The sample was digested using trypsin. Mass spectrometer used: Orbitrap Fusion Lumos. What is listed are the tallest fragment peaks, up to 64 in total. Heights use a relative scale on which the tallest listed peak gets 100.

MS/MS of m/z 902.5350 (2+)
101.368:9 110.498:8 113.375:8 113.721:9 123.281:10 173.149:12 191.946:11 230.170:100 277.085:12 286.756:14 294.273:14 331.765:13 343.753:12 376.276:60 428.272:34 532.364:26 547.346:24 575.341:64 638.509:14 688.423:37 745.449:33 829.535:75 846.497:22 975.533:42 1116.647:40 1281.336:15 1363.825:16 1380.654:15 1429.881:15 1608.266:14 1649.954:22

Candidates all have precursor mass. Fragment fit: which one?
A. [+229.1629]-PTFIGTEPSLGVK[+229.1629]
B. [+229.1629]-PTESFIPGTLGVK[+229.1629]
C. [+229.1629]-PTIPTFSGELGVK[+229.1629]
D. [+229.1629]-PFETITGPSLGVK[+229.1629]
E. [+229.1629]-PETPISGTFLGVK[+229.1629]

A, sequence [+229.1629]-PTFIGTEPSLGVK[+229.1629]. b and y ions matched to peaks: 10 for A, 3 for B, 3 for C, 4 for D and 2 for E.

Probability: 99%
Peak assignments:
230.17  whole tag
829.54  y6
575.34  b3
376.28  y1
975.53  b7
1116.65  y9
688.42  b4
428.27  b2
745.45  b5
532.36  y3
547.35  a3
846.50  b6